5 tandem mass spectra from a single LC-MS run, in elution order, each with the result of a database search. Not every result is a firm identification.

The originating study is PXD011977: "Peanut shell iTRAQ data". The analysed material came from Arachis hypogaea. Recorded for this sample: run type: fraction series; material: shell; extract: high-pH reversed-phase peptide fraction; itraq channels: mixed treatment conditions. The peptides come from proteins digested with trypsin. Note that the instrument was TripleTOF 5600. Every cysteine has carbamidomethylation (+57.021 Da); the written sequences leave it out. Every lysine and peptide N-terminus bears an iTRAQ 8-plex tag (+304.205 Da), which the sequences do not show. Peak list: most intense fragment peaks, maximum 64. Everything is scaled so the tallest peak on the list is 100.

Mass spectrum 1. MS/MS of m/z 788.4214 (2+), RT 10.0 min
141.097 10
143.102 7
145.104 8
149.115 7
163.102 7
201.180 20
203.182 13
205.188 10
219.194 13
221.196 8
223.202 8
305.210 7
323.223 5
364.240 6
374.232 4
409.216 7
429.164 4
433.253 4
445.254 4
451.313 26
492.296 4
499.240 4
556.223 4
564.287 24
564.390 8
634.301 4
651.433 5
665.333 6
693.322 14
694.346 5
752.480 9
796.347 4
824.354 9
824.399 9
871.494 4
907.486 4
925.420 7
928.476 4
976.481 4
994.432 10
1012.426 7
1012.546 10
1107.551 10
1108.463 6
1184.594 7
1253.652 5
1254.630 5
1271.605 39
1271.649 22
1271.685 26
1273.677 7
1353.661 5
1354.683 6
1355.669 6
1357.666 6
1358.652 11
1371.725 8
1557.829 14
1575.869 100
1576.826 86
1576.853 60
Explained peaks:
ion	m/z
y1 +K	451.313
y2 +L	564.390
y3 +S	651.433
y4 +T	752.480
y6 +EM	1012.546
y8 +GD	1184.594
b3 +SGD	564.287
b4 +E	693.322
b5 +M	824.354
b6 +T	925.420
b7 +S	1012.426
y5-H2O(2+)	433.253
b7-H2O	994.432
b8-H2O	1107.551
a1	364.240
a4	665.333
intact tag	305.210
Proposed sequence: SGDEMTSLK
ID confidence: 90%
Calculated monoisotopic mass: 1574.8435 Da
Explained intensity: 22%

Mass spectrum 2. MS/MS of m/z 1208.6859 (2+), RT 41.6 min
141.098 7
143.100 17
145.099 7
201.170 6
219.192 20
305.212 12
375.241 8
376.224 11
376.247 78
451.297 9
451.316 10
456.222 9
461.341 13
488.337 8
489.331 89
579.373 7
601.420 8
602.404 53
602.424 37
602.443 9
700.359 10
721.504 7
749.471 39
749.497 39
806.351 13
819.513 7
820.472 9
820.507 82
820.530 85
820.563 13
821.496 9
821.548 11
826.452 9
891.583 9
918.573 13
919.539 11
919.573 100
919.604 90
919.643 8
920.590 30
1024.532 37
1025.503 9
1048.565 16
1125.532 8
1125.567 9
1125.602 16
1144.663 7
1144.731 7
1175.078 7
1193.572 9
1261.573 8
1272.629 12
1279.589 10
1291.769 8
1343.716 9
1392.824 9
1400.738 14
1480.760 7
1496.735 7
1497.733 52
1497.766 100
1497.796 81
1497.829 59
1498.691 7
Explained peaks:
ion	m/z
y1 +K	451.316
y2 +Q	579.373
y4 +CS	826.452
y6 +PT	1024.532
y7 +T	1125.602
y9 +AF	1343.716
y10 +G	1400.738
y11 +P	1497.766
b1 +A	376.247
b2 +I	489.331
b3 +L	602.424
b4 +F	749.497
b5 +A	820.530
b6 +V	919.604
b9 +PGA	1144.731
b10 +F	1291.769
b11 +T	1392.824
y11-NH3	1480.760
a2	461.341
intact tag	305.212
Proposed sequence: AILFAVPGAFTPTCSQK
ID confidence: 99%
Calculated monoisotopic mass: 2415.3446 Da
Explained intensity: 45%

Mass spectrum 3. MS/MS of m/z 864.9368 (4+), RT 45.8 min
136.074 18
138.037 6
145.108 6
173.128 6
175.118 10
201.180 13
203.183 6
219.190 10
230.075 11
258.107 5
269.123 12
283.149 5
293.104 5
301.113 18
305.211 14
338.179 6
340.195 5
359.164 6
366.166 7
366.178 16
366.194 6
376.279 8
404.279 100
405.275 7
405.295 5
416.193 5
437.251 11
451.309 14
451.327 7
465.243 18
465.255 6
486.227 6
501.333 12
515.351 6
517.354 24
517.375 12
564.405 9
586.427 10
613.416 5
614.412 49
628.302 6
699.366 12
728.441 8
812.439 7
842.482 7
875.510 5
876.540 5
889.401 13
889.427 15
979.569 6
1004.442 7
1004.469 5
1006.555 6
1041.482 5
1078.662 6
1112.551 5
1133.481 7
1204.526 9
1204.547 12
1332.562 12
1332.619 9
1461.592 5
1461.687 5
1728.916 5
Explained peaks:
ion	m/z
y1 +K	451.327
y2 +I	564.405
y4 +YD	842.482
b1 +V	404.279
b2 +I	517.375
b3 +P	614.412
b5 +NF	875.510
b6 +M	1006.555
y25-H2O(2+)	1461.687
a1	376.279
a3	586.427
int(GGD)	230.075
imm. Y	136.074
intact tag	305.211
Proposed sequence: VIPNFMCQGGDFTAGNGTGGESIYDIK
ID confidence: 85%
Calculated monoisotopic mass: 3455.6951 Da
Explained intensity: 38%
From protein: Peptidyl-prolyl cis-trans isomerase (Ahy_A09g041385, A0A445BCL3)

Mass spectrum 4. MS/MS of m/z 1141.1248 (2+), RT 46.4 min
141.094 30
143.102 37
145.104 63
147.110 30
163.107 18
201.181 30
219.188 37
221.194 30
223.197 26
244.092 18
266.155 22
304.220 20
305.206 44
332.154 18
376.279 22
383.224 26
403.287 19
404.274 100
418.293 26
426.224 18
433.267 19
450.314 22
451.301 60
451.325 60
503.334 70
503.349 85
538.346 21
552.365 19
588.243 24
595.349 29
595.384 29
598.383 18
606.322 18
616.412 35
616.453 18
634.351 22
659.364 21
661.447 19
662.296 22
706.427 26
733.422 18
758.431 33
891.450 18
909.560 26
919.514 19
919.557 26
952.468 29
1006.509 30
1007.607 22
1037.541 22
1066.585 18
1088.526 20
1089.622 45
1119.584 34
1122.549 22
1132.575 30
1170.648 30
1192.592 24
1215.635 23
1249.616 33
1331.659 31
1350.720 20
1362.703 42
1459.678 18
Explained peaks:
ion	m/z
y1 +K	451.325
y2 +S	538.346
y4 +YG	758.431
y8	1192.592
y10 +VA	1362.703
b1 +V	404.274
b2 +V	503.349
b6	919.514
b8 +VA	1089.622
a1	376.279
Proposed sequence: VVIGMDVAASEFYGSK
ID confidence: 90%
Calculated monoisotopic mass: 2280.2285 Da
Explained intensity: 24%

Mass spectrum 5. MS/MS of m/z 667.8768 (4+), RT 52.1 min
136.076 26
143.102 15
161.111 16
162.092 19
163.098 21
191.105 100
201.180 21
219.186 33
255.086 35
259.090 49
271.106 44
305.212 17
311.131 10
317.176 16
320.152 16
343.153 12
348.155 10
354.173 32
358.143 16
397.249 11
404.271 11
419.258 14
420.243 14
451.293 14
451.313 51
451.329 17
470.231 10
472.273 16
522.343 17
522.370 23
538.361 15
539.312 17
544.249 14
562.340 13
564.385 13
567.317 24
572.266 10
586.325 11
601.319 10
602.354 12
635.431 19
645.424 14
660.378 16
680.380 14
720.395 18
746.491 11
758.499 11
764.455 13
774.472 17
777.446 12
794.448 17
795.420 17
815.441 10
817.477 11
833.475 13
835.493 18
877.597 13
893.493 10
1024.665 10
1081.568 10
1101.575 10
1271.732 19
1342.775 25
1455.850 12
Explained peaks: none
Proposed sequence: no peptide assigned